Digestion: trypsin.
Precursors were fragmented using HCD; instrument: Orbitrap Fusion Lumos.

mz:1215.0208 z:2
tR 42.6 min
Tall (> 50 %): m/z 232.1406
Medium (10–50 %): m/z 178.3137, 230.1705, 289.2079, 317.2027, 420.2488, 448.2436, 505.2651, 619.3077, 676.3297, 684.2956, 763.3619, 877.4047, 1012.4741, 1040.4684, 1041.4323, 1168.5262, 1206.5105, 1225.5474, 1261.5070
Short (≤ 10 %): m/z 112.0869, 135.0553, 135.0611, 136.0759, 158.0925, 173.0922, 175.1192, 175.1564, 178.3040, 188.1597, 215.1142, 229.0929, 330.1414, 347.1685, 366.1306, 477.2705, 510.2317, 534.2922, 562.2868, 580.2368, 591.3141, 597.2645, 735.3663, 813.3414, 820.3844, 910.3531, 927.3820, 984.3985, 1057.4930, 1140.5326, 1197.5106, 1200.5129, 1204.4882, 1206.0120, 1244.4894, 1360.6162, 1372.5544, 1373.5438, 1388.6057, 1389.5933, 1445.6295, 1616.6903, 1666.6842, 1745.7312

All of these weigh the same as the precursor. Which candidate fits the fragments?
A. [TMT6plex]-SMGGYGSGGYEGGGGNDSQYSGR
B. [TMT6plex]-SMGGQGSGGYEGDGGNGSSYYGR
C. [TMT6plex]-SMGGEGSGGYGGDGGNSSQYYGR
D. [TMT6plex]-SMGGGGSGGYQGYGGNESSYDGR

The answer is D.

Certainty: firm
Assigned peaks:
y2+	232.1406
intact tag	230.1705
b1+	317.2027
prec-NH3++	1206.5105
b9+	877.4047
y6+	684.2956
b11+	1168.5262
b10+	1040.4684
y12+	1261.5070
b2+	448.2436
a10+	1012.4741
y10+	1041.4323
a1+	289.2079
b7+	763.3619
a2+	420.2488
b5+	619.3077
b6+	676.3297
b3+	505.2651
b12+	1225.5474
b4+	562.2868
b8+	820.3844
y1-NH3+	158.0925
y1+	175.1192
a13+	1360.6162
y2-NH3+	215.1142
a7+	735.3663
prec-H2O++	1206.0120
y5+	597.2645
b13+	1388.6057
Imm-Y	136.0759
y11+	1204.4882
y9+	984.3985
a11+	1140.5326
y3+	347.1685
y7+	813.3414
y4+	510.2317
a4+	534.2922
y16+	1666.6842
y3-NH3+	330.1414
y8-NH3+	910.3531
b17+	1745.7312
y5-NH3+	580.2368
y8+	927.3820
b14+	1445.6295
internal GGN	229.0929
y12-NH3+	1244.4894
Imm-R-NH3	112.0869
a5+	591.3141
y13-NH3+	1372.5544
b16+	1616.6903
internal SYD	366.1306
a3+	477.2705